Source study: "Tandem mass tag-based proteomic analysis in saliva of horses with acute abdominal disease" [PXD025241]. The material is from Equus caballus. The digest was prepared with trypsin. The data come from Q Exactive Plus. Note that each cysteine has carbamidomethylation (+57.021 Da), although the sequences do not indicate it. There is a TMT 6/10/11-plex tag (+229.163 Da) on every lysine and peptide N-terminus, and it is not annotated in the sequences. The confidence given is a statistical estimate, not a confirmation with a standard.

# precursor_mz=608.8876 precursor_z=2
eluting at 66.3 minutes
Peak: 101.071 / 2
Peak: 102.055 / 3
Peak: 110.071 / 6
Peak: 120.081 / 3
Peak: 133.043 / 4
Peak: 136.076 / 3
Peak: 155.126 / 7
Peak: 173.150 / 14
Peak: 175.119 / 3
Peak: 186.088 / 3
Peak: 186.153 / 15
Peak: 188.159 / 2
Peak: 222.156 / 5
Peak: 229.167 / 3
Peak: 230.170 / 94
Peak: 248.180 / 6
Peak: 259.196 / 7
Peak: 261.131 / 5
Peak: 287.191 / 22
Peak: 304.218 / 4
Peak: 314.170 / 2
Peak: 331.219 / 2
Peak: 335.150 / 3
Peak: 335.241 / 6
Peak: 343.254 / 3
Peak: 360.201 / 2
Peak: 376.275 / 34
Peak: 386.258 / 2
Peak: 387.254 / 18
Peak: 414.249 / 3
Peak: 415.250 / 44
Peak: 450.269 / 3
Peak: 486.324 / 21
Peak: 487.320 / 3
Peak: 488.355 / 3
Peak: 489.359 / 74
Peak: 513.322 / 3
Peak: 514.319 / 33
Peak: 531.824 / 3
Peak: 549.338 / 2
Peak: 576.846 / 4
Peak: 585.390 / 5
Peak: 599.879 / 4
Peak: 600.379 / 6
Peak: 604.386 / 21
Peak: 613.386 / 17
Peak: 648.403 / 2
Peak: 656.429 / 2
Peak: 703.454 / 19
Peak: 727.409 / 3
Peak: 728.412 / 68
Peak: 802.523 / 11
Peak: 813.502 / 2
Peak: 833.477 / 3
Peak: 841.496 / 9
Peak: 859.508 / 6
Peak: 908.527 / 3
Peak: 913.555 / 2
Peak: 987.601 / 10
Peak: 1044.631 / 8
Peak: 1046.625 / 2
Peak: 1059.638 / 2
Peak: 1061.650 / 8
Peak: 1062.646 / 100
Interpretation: GQVVDLK
Confidence in the match: 0.99
Other contenders: none close
Theoretical neutral mass: 1215.7593 Da
Share of listed intensity explained: 65%
Cleavage: one end was not made by the enzyme
Order taken from the database: none
Interpreted peaks: 101.07 imm Q | 230.17 intact tag | 259.20 a1 | 287.19 b1 | 314.17 VVD internal | 376.28 y1 | 387.25 a2 | 415.25 b2 | 486.32 a3 | 489.36 y2 | 514.32 b3 | 585.39 a4 | 599.88 prec-H2O(2+) | 600.38 prec-NH3(2+) | 604.39 y3 | 613.39 b4 | 703.45 y4 | 728.41 b5 | 802.52 y5 | 813.50 a6 | 841.50 b6 | 913.56 y6-NH3